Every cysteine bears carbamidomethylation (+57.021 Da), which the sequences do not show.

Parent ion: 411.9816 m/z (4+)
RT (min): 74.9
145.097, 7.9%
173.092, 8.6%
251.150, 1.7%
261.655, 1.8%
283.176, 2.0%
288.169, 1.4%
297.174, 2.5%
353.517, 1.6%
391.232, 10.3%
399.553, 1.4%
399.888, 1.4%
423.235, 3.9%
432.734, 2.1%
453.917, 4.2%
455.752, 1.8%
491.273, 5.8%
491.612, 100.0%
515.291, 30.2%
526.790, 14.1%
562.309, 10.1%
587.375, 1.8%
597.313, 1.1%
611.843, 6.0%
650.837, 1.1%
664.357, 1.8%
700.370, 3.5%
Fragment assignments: 145.097 is a2; 173.092 is b2; 251.150 is internal LH; 261.655 is b5^2; 288.169 is b6-H2O^2; 297.174 is b6^2; 353.517 is b11^3; 391.232 is y7^2; 423.235 is b4; 432.734 is b9^2; 453.917 is y13^3; 455.752 is y8^2; 491.273 is y9^2; 491.612 is y14^3; 515.291 is y15^3; 526.790 is y10^2; 562.309 is y11^2; 587.375 is y5; 611.843 is y12^2; 650.837 is b13^2; 700.370 is b14^2
Leading candidate: TALHVAAAEGHIEVVK [99%]
PTMs: none
Molecular formula: C73H121N21O22
Mass error: -1.3 ppm
Backbone bonds with an ion: 12 of 15
Protein match: Glutaminase liver isoform, mitochondrial (Gls2, Q571F8)
Location: 521-536
Organism: Mus musculus
Residues whose order the peaks leave open: G10-H11, I12-E13, V15-K16

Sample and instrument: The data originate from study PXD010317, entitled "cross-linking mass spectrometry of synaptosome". The biological source of the sample is Mus musculus. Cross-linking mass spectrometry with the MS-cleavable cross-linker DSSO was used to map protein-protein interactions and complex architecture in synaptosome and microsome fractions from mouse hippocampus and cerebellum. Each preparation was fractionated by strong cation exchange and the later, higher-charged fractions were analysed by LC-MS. Sample details: run type: fraction series; strain: C57BL/6; material: hippocampus; extract: synaptosome fraction; treatment: DSSO cross-linking; fraction: SCX fraction 18. Digested with trypsin. MS2 spectra: CID, acquired on LTQ Orbitrap Elite.